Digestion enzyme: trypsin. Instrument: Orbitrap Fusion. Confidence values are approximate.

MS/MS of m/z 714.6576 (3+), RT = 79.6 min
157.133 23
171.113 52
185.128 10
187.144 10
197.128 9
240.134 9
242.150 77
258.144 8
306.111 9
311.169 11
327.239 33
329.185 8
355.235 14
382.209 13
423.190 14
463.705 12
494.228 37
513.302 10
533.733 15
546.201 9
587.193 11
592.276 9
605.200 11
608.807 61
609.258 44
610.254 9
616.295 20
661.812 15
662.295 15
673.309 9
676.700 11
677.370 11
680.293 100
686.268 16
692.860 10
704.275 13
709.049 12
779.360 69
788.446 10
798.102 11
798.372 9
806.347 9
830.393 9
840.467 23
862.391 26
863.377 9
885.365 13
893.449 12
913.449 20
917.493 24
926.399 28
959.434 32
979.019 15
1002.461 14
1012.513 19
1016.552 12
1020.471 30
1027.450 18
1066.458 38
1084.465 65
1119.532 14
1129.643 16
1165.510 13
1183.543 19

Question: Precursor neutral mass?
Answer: 2140.951 Da, where the mass equals 3 times (m/z − 1.00728).

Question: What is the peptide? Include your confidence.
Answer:
#1 VAAISASDDEVGTM[+15.9949]VADAM[+15.9949]EK [99%]

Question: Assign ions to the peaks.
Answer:
680.293 → y6
242.150 → b3
779.360 → y7
1084.465 → y10
171.113 → b2
609.258 → y5
1066.458 → y10-H2O
494.228 → y4
327.239 → a4
959.434 → b10
1020.471 → y10-CH4SO
926.399 → y8
157.133 → AI-CO internal
616.295 → y6-CH4SO
1183.543 → y11
1027.450 → y9
662.295 → y6-H2O
533.733 → y10-H2O^2
355.235 → b4
1119.532 → y11-CH4SO
423.190 → y3
1165.510 → y11-H2O
885.365 → y17-H2O^2
463.705 → y8^2
185.128 → AI internal
513.302 → b6
306.111 → GTM[+15.9949] internal
592.276 → y11^2
830.393 → b9
258.144 → y2-H2O

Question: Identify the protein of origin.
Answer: Chaperonin GroEL (groL, A0A3E2VRF1, Enterocloster citroniae), residues 146 to 166 (shared; other genes: 2).

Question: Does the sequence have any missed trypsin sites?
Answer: Missed cleavages: none.

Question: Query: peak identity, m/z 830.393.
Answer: It is b9 at m/z 830.393: the first 9 residues (VAAISASDD), charge 1+.